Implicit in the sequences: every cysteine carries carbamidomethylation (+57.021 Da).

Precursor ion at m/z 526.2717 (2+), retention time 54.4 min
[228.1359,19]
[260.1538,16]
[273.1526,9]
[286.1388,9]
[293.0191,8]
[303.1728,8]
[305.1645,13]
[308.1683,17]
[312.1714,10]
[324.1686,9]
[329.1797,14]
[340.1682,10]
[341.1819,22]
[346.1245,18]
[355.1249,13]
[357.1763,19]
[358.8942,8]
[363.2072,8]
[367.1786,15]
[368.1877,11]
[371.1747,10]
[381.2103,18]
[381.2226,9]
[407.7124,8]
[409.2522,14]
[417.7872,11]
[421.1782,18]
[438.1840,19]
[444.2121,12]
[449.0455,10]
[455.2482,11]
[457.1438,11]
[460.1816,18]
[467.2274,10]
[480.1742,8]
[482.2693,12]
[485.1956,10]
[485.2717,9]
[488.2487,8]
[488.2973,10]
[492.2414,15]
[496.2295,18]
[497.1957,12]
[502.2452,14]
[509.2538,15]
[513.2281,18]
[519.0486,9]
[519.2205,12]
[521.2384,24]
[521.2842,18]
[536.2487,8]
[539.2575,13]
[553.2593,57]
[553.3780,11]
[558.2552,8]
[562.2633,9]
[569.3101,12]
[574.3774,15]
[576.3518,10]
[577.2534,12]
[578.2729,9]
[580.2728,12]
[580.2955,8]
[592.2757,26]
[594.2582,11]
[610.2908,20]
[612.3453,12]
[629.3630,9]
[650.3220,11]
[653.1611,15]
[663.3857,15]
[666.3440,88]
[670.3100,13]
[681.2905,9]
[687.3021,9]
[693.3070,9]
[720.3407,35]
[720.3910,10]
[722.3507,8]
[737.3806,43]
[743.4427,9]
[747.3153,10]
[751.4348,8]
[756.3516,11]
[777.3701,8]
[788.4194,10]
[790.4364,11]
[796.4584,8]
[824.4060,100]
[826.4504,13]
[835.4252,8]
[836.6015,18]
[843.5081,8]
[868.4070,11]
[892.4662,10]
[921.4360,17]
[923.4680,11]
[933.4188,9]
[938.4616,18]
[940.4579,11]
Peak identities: {"381.2103": "y3", "553.2593": "y5", "666.3440": "y6", "737.3806": "y7", "824.4060": "y8", "938.4616": "y9", "228.1359": "b2", "363.2072": "y3-H2O", "921.4360": "y9-NH3", "368.1877": "b4-H2O", "482.2693": "b5-NH3", "286.1388": "int. LGD", "329.1797": "int. SALG", "357.1763": "int. ALGD"}
Proposed peptides: {"LNSALGDFSK": "99%"}
Mods: none | Mass error: -5.4 ppm | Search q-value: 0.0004 | Protein: Signal recognition particle subunit SRP54 (srp54, P21565) | Location: 10-19 | Species: Schizosaccharomyces pombe | Observed mass: 1050.529 Da

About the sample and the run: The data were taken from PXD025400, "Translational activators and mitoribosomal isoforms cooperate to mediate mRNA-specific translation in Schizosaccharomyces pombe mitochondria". Taxon: Schizosaccharomyces pombe 927. Conditions of this sample: material: mitochondria; extract: anti-cMyc immunoprecipitate. Digest: trypsin. Instrument | timsTOF Pro.